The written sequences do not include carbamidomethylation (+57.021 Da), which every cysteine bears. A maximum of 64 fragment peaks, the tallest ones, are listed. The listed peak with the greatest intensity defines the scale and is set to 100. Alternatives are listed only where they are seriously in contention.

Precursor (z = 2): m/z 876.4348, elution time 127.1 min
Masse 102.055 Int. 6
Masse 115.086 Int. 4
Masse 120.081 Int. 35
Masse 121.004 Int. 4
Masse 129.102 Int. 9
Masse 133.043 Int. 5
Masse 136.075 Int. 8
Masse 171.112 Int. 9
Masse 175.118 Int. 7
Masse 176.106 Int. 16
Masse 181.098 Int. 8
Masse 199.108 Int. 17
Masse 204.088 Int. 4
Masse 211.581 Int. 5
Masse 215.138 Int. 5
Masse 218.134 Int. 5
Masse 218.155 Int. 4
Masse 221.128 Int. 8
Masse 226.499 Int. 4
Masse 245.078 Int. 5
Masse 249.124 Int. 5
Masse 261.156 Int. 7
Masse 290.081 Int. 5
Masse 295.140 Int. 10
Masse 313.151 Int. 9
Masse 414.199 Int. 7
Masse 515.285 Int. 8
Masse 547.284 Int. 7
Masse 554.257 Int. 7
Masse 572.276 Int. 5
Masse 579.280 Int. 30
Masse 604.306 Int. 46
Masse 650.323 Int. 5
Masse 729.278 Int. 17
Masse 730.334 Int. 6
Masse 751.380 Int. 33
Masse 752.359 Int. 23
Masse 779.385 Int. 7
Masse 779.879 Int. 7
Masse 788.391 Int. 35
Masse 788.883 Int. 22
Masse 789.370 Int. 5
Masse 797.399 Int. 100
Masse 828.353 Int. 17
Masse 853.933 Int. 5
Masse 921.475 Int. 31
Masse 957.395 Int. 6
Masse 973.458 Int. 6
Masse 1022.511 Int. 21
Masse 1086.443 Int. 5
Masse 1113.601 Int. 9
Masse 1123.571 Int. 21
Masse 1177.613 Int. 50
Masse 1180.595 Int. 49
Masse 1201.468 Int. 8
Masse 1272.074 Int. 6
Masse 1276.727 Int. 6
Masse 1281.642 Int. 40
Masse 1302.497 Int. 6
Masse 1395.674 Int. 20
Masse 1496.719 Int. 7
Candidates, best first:
1. SAPTNTGTTGLFGGTQNK - very high, 99%
Modified residues: none; Elemental formula: C73H118N22O28; Mass error: +3.7 ppm; Bonds covered: 12 of 17; Taxon: Homo sapiens; Precursor neutral mass: 1750.855 Da; Residues whose order the peaks leave open: S1-A2, G10-L11, G14-Q16, N17-K18
Matched peaks: 261.156 (y2); 547.284 (y5); 604.306 (y6); 751.380 (y7); 921.475 (y9); 1022.511 (y10); 1123.571 (y11); 1180.595 (y12); 1281.642 (y13); 1395.674 (y14); 1496.719 (y15); 797.399 (y16(2+)); 572.276 (b6); 730.334 (b8); 129.102 (y1-H2O); 788.391 (y16-H2O(2+)); 788.883 (y16-NH3(2+)); 554.257 (b6-H2O); 171.112 (internal GL); 181.098 (internal PT-H2O); 199.108 (internal PT); 295.140 (internal PTN-H2O); 313.151 (internal PTN); 414.199 (internal PTNT); 120.081 (immonium F)

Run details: The sample is from Homo sapiens. Conditions of this sample: fraction: 05. Fragmentation was carried out by HCD.